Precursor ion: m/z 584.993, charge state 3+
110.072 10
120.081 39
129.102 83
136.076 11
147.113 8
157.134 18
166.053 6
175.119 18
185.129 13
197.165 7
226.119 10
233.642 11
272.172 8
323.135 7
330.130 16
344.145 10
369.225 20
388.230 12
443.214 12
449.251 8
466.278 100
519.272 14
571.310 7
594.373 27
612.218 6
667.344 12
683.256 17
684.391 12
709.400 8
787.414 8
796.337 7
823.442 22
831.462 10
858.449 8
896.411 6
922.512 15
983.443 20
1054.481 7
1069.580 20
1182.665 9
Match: KLDDVLFVNDKPPPR
Match probability: 99%
Elemental formula: C80H129N21O23
Monoisotopic mass: 1751.9570 Da
Explained intensity: 56%
Bond coverage: 10 of 14
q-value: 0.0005
Residues whose order the peaks leave open: K1-V5
Fragment assignments: [(120.081, "imm(F)"), (175.119, "y1"), (233.642, "y4^2"), (272.172, "y2"), (330.130, "int DDV"), (344.145, "int LDD"), (369.225, "y3"), (443.214, "int LDDV"), (449.251, "y4-NH3"), (466.278, "y4"), (571.310, "b5"), (594.373, "y5"), (684.391, "b6"), (709.400, "y6"), (823.442, "y7"), (831.462, "b7"), (922.512, "y8"), (1069.580, "y9"), (1182.665, "y10")]

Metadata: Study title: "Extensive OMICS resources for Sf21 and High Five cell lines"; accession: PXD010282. Species listed for the study: Spodoptera frugiperda and Trichoplusia ni. Recorded for this sample: strain: Sf21; material: cells; extract: tryptic peptides, high pH reversed-phase prefractionated; method: MaxQuant Andromeda peak list, HCD FTMS. Enzyme: trypsin. Peaks come from MaxQuant's processed lists, in which most multiply charged fragments are given as 1+.